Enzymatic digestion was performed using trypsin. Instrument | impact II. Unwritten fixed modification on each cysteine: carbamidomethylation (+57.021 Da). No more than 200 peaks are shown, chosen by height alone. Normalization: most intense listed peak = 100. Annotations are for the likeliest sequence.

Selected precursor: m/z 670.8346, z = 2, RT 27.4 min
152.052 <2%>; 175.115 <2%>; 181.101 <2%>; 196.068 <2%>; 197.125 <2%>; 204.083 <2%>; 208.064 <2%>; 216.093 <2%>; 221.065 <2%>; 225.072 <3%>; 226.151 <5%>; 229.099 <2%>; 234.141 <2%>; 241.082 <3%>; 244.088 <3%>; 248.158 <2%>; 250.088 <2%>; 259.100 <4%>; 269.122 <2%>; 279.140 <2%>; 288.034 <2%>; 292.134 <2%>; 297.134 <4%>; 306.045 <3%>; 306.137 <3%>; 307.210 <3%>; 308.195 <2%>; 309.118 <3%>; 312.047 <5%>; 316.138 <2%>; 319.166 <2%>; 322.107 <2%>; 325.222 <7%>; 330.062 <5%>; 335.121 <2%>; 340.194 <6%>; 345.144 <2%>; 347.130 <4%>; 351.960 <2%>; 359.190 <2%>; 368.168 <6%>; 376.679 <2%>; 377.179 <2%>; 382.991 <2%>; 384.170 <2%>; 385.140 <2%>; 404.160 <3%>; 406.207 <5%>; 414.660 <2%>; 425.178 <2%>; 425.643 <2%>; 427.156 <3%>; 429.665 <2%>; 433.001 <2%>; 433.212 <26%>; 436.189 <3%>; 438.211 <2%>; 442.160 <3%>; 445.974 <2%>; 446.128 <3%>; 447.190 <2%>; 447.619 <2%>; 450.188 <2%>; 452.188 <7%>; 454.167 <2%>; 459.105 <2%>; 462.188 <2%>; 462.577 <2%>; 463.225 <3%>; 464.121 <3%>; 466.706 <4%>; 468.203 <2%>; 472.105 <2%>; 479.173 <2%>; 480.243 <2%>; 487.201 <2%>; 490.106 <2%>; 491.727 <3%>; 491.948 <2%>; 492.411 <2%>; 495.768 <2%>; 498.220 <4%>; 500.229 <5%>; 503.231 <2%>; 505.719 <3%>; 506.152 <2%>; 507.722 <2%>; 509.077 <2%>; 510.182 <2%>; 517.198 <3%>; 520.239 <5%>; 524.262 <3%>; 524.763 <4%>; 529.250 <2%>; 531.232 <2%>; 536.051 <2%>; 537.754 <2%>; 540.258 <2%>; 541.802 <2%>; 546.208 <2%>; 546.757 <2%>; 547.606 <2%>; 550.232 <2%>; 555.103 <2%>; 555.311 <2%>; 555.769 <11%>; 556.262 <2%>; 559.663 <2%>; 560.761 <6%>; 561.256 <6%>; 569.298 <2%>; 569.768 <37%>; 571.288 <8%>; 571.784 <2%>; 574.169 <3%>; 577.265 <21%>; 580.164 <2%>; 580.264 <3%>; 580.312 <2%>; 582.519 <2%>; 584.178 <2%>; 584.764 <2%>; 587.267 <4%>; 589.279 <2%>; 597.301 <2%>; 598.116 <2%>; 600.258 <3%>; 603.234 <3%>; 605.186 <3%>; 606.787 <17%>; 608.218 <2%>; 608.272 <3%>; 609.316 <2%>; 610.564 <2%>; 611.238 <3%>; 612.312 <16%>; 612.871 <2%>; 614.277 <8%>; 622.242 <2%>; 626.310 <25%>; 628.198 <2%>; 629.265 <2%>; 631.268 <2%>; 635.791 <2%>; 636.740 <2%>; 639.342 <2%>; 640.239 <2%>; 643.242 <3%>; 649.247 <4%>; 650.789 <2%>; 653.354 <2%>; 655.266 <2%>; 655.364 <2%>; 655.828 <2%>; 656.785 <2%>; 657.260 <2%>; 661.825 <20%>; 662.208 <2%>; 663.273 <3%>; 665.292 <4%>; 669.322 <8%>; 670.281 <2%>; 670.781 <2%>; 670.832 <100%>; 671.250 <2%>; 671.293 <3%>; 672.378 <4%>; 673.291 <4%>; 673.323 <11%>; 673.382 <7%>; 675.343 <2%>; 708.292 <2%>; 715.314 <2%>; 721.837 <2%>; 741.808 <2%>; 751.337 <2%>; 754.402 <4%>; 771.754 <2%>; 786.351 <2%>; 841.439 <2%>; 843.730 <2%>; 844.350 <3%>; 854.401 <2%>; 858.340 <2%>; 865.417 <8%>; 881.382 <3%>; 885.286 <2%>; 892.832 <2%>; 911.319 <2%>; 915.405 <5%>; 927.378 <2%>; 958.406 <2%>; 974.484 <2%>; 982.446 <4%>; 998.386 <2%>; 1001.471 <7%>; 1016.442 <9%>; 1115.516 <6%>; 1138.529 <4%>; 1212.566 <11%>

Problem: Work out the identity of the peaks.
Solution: 226.15 is b2; 307.21 is b3-H2O; 308.20 is b3-NH3; 325.22 is b3; 340.19 is y3; 500.23 is y4; 555.31 is b5; 560.76 is b10-H2O 2+; 569.77 is b10 2+; 587.27 is y5; 606.79 is y11 2+; 609.32 is b6-NH3; 626.31 is b11 2+; 661.83 is precursor-H2O 2+; 670.83 is precursor 2+; 715.31 is y6; 754.40 is b7; 786.35 is y7; 841.44 is b8; 915.41 is y8; 1001.47 is b9; 1016.44 is y9; 1115.52 is y10; 1138.53 is b10; 1212.57 is y11

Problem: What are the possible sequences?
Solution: KPVTEAQSCHLA
Match confidence: 0.99

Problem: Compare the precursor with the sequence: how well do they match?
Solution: -0.6 ppm, based on a calculated m/z of 670.8350.

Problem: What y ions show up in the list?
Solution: y3, y4, y5, y6, y7, y8, y9, y10 and y11.

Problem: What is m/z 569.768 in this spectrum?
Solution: The ion b10 2+ gives the peak at m/z 569.768; it corresponds to the first 10 residues (KPVTEAQSCH), charge 2+.

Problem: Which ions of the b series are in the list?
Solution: b2, b3, b5, b7, b8, b9, b10 and b11.